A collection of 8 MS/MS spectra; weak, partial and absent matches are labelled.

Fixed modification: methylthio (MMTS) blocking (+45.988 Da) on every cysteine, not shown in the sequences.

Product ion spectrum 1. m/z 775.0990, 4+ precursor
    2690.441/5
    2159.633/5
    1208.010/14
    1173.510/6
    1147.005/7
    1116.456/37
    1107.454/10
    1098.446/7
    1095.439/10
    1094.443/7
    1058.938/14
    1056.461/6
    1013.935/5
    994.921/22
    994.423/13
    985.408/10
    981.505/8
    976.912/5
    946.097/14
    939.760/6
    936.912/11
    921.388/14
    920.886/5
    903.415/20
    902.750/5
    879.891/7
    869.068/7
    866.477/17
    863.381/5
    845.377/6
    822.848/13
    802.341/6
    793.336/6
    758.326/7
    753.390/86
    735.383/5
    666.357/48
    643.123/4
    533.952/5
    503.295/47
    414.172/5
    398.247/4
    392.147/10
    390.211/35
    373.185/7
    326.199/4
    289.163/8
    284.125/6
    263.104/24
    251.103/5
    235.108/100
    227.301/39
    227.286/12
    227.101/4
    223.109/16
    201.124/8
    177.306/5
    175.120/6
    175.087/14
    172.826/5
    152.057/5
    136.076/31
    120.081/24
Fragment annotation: 175.120 (y1 +R) | 289.163 (y2 +N) | 390.211 (y3 +T) | 503.295 (y4 +L) | 666.357 (y5 +Y) | 753.390 (y6 +S) | 866.477 (y7 +I) | 981.505 (y8 +D) | 1147.005 (y19^2) | 869.068 (y22^3 +AIQ) | 902.750 (y23^3 +T) | 263.104 (b2 +DF) | 392.147 (b3 +E) | 822.848 (b14^2) | 936.912 (b16^2 +ID) | 994.423 (b17^2 +D) | 1058.938 (b18^2 +E) | 1116.456 (b19^2 +D) | 373.185 (y3-NH3) | 735.383 (y6-H2O) | 802.341 (y13-NH3^2) | 985.408 (b17-H2O^2) | 1107.454 (b19-H2O^2) | 1208.010 (b21-NH3^2) | 235.108 (a2) | 201.124 (int. IS) | 223.109 (int. YS-CO) | 251.103 (int. YS) | 120.081 (immonium F) | 136.076 (immonium Y) | 994.921 (b17^2 iso1)
Interpretation: DFETAIQHYSTAIEIDDEDISYLTNR, carrying a potassium ion in place of a proton (+37.956 Da) at an undetermined site (prob. 0.90)

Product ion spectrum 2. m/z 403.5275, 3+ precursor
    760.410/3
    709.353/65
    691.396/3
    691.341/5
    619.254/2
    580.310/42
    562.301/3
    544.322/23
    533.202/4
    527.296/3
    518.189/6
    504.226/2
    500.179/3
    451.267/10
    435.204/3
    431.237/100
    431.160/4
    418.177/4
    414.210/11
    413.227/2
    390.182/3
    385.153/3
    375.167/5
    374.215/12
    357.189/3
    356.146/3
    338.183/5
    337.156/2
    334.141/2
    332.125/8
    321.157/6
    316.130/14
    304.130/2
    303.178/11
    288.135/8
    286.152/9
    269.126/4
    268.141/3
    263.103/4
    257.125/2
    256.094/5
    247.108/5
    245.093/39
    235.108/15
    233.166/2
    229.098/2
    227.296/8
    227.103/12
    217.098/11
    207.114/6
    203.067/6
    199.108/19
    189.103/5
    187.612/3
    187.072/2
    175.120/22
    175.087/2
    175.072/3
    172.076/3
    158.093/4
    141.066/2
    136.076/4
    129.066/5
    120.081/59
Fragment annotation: 175.120 (y1 +R) | 303.178 (y2 +Q) | 374.215 (y3 +A) | 187.612 (y3^2) | 431.237 (y4 +G) | 544.322 (y5 +L) | 691.396 (y6 +F) | 760.410 (y7 +S(-h2o)) | 263.103 (b2 +DF) | 334.141 (b3 +A) | 518.189 (b5 +DS(-h2o)) | 158.093 (y1-NH3) | 286.152 (y2-NH3) | 357.189 (y3-NH3) | 413.227 (y4-H2O) | 414.210 (y4-NH3) | 527.296 (y5-NH3) | 245.093 (b2-H2O) | 316.130 (b3-H2O) | 431.160 (b4-H2O) | 500.179 (b5-H2O) | 235.108 (a2) | 129.066 (int. GA) | 187.072 (int. AD) | 189.103 (int. S(-h2o)F-CO) | 217.098 (int. S(-h2o)F) | 256.094 (int. ADS(-h2o)) | 257.125 (int. GAQ) | 332.125 (int. DS(-h2o)F) | 120.081 (immonium F)
Interpretation: DFADS(-h2o)FLGAQR (prob. 0.35); else D(-h2o)FADSFLGAQR (prob. 0.25); else DFAD(-h2o)SFLGAQR (prob. 0.25)

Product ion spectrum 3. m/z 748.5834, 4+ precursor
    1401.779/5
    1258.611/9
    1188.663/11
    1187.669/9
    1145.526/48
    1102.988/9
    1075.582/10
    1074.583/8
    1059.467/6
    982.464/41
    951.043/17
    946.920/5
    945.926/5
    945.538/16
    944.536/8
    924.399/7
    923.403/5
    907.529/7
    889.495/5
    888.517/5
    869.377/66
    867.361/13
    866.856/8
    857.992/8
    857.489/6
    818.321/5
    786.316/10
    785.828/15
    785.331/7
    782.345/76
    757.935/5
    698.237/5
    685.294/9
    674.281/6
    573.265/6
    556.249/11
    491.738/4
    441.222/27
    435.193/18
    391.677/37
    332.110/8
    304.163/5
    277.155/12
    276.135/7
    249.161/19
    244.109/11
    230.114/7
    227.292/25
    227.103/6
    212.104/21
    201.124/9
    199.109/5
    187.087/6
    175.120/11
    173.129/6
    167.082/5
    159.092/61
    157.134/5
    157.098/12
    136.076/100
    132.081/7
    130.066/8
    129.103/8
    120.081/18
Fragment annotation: 175.120 (y1 +R) | 304.163 (y2 +E) | 441.222 (y3 +H) | 556.249 (y4 +D) | 685.294 (y5 +E) | 782.345 (y6 +P) | 391.677 (y6^2) | 869.377 (y7 +S) | 435.193 (y7^2) | 982.464 (y8 +L) | 491.738 (y8^2) | 1145.526 (y9 +Y) | 573.265 (y9^2) | 1258.611 (y10 +I) | 1059.467 (y17^2) | 1102.988 (y18^2 +S) | 157.098 (b2 +VG) | 674.281 (b6) | 129.103 (a2) | 173.129 (int. IS-CO) | 199.109 (int. PE-CO) | 201.124 (int. IS) | 227.103 (int. PE) | 244.109 (int. GW) | 249.161 (int. YI-CO) | 276.135 (int. FQ) | 277.155 (int. YI) | 332.110 (int. SDE) | 120.081 (immonium F) | 136.076 (immonium Y) | 159.092 (immonium W)
Interpretation: VGWSDEISPENGFQYIYLSPEDHER, carrying an aluminium ion in place of three protons (+23.958 Da) at an undetermined site (prob. 0.90)

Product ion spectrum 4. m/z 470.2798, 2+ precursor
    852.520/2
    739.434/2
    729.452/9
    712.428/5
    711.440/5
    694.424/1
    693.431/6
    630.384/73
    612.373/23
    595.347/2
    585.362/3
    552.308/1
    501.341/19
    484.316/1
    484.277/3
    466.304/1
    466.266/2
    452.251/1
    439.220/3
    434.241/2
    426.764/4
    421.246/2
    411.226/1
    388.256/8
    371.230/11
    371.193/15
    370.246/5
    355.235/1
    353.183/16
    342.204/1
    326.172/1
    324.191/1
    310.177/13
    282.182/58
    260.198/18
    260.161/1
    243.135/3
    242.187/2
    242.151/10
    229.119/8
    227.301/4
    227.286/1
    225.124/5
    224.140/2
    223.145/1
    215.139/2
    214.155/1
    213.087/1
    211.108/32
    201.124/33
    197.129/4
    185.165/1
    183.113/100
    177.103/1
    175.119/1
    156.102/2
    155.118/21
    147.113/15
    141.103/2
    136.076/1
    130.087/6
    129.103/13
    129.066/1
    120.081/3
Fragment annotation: 147.113 (y1 +K) | 260.198 (y2 +L) | 388.256 (y3 +Q) | 501.341 (y4 +L) | 630.384 (y5 +E) | 729.452 (y6 +V) | 211.108 (b2 +D(-h2o)I) | 310.177 (b3 +V) | 439.220 (b4 +E) | 552.308 (b5 +L) | 129.103 (y1-H2O) | 130.087 (y1-NH3) | 242.187 (y2-H2O) | 370.246 (y3-H2O) | 371.230 (y3-NH3) | 484.316 (y4-NH3) | 612.373 (y5-H2O) | 711.440 (y6-H2O) | 712.428 (y6-NH3) | 183.113 (a2) | 282.182 (a3) | 411.226 (a4) | 201.124 (int. VE-CO) | 214.155 (int. LQ-CO) | 215.139 (int. EL-CO) | 225.124 (int. EL-H2O) | 229.119 (int. VE) | 242.151 (int. LQ) | 243.135 (int. EL) | 324.191 (int. IVE-H2O) | 342.204 (int. IVE) | 353.183 (int. ELQ-H2O) | 355.235 (int. LQL) | 371.193 (int. ELQ) | 484.277 (int. ELQL)
Interpretation: D(-h2o)IVELQLK (prob. 0.85); else something else (prob. 0.15)
Molecular formula: C43H74N10O13 | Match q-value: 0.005

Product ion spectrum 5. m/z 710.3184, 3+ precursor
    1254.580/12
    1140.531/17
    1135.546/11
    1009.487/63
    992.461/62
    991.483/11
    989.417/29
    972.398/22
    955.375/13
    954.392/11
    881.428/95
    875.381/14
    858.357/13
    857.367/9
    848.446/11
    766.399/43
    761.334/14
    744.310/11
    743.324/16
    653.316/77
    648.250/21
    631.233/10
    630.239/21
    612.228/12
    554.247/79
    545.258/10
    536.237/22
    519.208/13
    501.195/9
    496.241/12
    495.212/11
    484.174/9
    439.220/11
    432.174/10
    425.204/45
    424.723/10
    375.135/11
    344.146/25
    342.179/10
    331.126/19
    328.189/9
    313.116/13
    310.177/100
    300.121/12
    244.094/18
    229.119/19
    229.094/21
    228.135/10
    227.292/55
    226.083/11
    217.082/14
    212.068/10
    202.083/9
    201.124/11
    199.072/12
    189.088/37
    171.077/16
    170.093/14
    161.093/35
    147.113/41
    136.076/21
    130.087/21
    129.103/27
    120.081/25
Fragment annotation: 147.113 (y1 +K) | 310.177 (y2 +Y) | 425.204 (y3 +D) | 554.247 (y4 +E) | 653.316 (y5 +V) | 766.399 (y6 +L) | 881.428 (y7 +D) | 1009.487 (y8 +Q) | 1140.531 (y9 +M) | 1254.580 (y10 +N) | 189.088 (b2 +TS) | 432.174 (b4 +Q(deam)N) | 519.208 (b5 +S) | 648.250 (b6 +E) | 761.334 (b7 +L) | 875.381 (b8 +N) | 989.417 (b9 +N) | 129.103 (y1-H2O) | 130.087 (y1-NH3) | 536.237 (y4-H2O) | 991.483 (y8-H2O) | 992.461 (y8-NH3) | 496.241 (y8-H2O^2) | 171.077 (b2-H2O) | 300.121 (b3-H2O) | 501.195 (b5-H2O) | 630.239 (b6-H2O) | 743.324 (b7-H2O) | 744.310 (b7-NH3) | 857.367 (b8-H2O) | 858.357 (b8-NH3) | 972.398 (b9-NH3) | 161.093 (a2) | 199.072 (int. SQ(deam)-H2O) | 201.124 (int. DL-CO) | 202.083 (int. NS) | 217.082 (int. SQ(deam)) | 228.135 (int. LN) | 229.094 (int. NN) | 229.119 (int. DL) | 244.094 (int. Q(deam)N) | 313.116 (int. SQ(deam)N-H2O) | 328.189 (int. DLV) | 331.126 (int. SQ(deam)N) | 342.179 (int. LNN) | 344.146 (int. VED) | 375.135 (int. MQD) | 136.076 (immonium Y)
Interpretation: TSQ(deam)NSELNNMQDLVEDYK (prob. 0.80); else TSQN(deam)SELNNMQDLVEDYK (prob. 0.15)
Protein: Keratin, type II cytoskeletal 2 epidermal (KRT2, P35908) | Location: 248-265

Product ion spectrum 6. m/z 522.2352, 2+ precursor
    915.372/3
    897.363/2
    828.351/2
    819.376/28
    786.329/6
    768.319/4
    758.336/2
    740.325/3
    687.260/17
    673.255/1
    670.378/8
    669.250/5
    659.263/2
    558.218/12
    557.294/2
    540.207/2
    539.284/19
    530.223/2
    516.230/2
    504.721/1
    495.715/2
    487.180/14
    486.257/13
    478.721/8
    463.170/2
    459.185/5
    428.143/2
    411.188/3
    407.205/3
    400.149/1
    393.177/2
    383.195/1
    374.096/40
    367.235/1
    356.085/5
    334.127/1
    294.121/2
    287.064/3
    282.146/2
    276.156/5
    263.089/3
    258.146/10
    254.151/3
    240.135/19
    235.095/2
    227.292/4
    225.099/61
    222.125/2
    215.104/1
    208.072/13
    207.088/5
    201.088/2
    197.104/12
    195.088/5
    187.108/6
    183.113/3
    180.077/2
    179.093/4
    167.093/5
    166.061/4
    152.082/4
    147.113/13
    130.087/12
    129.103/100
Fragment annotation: none made
Interpretation: unknown

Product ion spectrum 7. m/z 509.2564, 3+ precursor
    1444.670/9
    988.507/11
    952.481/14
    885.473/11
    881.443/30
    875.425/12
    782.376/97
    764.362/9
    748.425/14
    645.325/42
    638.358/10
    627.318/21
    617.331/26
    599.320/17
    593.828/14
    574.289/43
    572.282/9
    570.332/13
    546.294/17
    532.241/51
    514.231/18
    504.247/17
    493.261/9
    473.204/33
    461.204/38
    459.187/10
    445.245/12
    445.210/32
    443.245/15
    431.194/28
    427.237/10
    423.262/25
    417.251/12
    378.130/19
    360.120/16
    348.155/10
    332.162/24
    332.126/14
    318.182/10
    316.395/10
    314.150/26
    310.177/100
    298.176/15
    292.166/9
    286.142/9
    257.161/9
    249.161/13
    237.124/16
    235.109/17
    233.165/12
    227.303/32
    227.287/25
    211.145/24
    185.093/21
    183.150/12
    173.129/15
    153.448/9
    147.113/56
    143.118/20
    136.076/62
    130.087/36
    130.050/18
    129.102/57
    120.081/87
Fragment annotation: 147.113 (y1 +K) | 310.177 (y2 +Y) | 423.262 (y3 +L) | 570.332 (y4 +F) | 782.376 (y6 +D(-h2o)D) | 881.443 (y7 +V) | 952.481 (y8 +A) | 211.145 (b2 +IP) | 298.176 (b3 +S) | 445.245 (b4 +F) | 574.289 (b5 +E) | 645.325 (b6 +A) | 129.102 (y1-H2O) | 130.087 (y1-NH3) | 292.166 (y2-H2O) | 764.362 (y6-H2O) | 427.237 (b4-H2O) | 627.318 (b6-H2O) | 183.150 (a2) | 417.251 (a4) | 546.294 (a5) | 617.331 (a6) | 185.093 (int. PS) | 235.109 (int. SF) | 314.150 (int. PSF-H2O) | 332.162 (int. PSF) | 348.155 (int. FEA) | 360.120 (int. D(-h2o)DF) | 459.187 (int. VD(-h2o)DF) | 461.204 (int. PSFE) | 473.204 (int. D(-h2o)DFL) | 532.241 (int. PSFEA) | 120.081 (immonium F) | 136.076 (immonium Y)
Interpretation: IPSFEAVD(-h2o)DFLYK (prob. 0.45); else IPSFEAVDD(-h2o)FLYK (prob. 0.45)

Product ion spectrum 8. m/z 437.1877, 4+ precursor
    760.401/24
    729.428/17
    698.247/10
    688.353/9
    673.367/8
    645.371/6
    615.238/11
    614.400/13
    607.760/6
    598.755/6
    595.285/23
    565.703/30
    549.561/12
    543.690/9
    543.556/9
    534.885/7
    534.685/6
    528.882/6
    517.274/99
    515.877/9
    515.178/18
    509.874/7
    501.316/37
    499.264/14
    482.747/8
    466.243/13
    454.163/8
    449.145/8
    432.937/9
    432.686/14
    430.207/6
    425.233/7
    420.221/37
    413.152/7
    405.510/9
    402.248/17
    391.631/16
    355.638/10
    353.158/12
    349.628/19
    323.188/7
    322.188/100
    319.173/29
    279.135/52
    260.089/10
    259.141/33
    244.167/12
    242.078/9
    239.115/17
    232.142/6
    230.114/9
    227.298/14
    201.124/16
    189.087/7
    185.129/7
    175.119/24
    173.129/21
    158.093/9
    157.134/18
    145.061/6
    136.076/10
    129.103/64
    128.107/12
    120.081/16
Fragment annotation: none made
Interpretation: unidentified

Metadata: Species sampled: Arabidopsis thaliana. Seedlings in ½ MS or nitrogen-free ½ MS overnight, 50 µM biotin 1 h; streptavidin pull-down, on-bead trypsin digestion; nanoLC C18 120 min gradient, Orbitrap Exploris 480 DDA with FAIMS (CV −45/−60/−75 V). The sample: strain: Col-0; material: seedlings, 7-day-old; extract: streptavidin pull-down of biotinylated proteins, on-bead trypsin digest. The digesting enzyme was trypsin. Instrument used: Orbitrap Exploris 480. Fragmentation used: HCD.